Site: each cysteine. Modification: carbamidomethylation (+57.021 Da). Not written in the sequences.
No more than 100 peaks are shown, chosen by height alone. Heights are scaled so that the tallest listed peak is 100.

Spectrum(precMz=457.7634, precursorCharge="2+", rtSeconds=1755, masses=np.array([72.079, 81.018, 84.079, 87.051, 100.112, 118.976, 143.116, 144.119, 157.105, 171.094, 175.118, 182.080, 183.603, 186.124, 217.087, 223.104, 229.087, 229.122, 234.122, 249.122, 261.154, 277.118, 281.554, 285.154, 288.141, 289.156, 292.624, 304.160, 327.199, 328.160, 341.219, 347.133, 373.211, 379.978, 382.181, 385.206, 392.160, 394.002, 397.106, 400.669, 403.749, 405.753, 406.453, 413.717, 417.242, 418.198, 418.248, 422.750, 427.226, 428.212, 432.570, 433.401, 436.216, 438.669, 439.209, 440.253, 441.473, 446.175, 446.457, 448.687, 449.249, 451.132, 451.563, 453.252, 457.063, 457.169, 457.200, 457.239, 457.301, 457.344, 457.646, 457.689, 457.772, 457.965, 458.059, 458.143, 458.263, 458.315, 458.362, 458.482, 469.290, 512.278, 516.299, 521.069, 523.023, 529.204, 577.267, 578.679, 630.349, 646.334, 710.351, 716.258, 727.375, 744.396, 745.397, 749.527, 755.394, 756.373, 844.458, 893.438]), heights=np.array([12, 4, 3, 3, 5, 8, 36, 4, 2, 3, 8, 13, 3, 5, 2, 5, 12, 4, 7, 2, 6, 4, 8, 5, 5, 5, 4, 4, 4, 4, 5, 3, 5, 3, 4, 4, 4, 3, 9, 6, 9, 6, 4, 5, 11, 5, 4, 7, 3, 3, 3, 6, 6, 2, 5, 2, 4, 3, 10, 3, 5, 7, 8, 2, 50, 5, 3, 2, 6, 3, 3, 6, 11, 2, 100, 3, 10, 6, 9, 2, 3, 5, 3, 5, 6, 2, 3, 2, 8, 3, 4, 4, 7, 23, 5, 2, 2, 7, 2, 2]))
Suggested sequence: AVNNVLER
Conf.: very likely
Other contenders: nothing close
Formula: C38H67N13O13
Precursor mass error: +15.4 ppm
Intensity explained: 21%
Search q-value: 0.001
Source protein: Universal stress protein UspA (BM92_15520, A0A059TZ39)
Protein positions: 64-71
Order not shown by the fragments: A1-V2, N4-V5
Annotation:
72.079,imm(V)
143.116,a2
144.119,a2 M+1
175.118,y1
285.154,b3
304.160,y2
327.199,internal NVL
328.160,internal VNN
413.717,y7-NH3^2
417.242,y3
418.248,y3 M+1
427.226,internal VNNV
630.349,y5
727.375,y6-NH3
744.396,y6
745.397,y6 M+1

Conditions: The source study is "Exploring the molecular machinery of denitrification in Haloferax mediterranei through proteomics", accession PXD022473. Species: Haloferax mediterranei ATCC 33500. Enzyme used for proteolysis: trypsin. The fragments were produced by CID.